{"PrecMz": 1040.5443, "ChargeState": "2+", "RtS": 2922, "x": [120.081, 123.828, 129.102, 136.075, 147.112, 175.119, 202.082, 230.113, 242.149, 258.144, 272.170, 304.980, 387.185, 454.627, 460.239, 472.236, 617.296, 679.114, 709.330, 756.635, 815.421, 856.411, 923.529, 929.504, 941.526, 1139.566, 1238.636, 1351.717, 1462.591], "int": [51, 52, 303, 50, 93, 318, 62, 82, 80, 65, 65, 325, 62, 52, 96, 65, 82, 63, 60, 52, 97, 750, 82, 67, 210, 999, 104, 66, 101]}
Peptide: EKETQLLVPSVPGQNPESK - high, 90%
Molecular formula: C90H150N24O32
Monoisotopic mass: 2079.0848 Da
Precursor error: -5.2 ppm
Matched intensity: 65%
Bond coverage: 8 of 18
From protein: Transcription termination factor 2 (Ttf2, Q5NC05)
Species: Mus musculus
Neutral mass: 2079.074 Da
Stretches of unproven order: E1-K2, T4-L6, P9-V11, P12-N15, P16-S18
Marked peaks:
- y1-H2O, 129.102
- y1, 147.112
- TQ internal, 230.113
- QL internal, 242.149
- b2, 258.144
- b3, 387.185
- y4, 460.239
- ETQL internal, 472.236
- y8, 856.411
- b8, 941.526
- y11, 1139.566
- y12, 1238.636
- y13, 1351.717

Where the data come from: The biological source of the sample is Mus musculus. Experimental condition: material: male germ cells; fraction: fraction 1. Digestion protease: trypsin. Instrument: Q Exactive HF, HCD.